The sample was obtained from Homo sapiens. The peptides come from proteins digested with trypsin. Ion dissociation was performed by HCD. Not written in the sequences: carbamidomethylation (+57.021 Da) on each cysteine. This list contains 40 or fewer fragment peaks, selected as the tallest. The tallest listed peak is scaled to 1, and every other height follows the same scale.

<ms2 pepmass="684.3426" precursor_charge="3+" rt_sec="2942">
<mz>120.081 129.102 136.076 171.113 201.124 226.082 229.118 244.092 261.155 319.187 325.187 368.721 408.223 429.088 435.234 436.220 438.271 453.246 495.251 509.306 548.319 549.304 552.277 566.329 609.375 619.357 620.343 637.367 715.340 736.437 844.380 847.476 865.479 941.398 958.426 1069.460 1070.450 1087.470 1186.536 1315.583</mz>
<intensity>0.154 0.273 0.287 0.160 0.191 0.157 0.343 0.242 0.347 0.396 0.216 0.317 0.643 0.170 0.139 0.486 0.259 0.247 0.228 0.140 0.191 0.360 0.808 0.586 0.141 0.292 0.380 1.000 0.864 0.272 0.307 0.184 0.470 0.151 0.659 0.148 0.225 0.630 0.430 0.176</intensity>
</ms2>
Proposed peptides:
1. QAGPVIAVQ(deam)VENEYGSFNK (95%)
Modified residues: deamidation on Q9; Chemical formula: C91H139N23O31; Precursor mass error: +2.6 ppm; Bond coverage: 13 of 18; From protein: Beta-galactosidase-1-like protein 3 (GLB1L3, Q8NCI6); Location: 215-233; Organism: Homo sapiens; Measured neutral mass: 2050.006 Da
Fragment annotation: {"120.081": "imm. F", "129.102": "y1-H2O", "136.076": "imm. Y", "171.113": "internal AV", "201.124": "internal VQ(deam)-CO", "226.082": "internal EN-H2O", "229.118": "internal VQ(deam)", "244.092": "internal EN", "261.155": "y2", "325.187": "internal AGPV", "408.223": "y3", "435.234": "b5-H2O", "436.220": "b5-NH3", "453.246": "b5", "495.251": "y4", "548.319": "b6-H2O", "549.304": "b6-NH3", "552.277": "y5", "566.329": "b6", "609.375": "a7", "619.357": "b7-H2O", "620.343": "b7-NH3", "637.367": "b7", "715.340": "y6", "736.437": "b8", "844.380": "y7", "865.479": "b9", "941.398": "y8-NH3", "958.426": "y8", "1069.460": "y9-H2O", "1070.450": "y9-NH3", "1087.470": "y9", "1186.536": "y10", "1315.583": "y11"}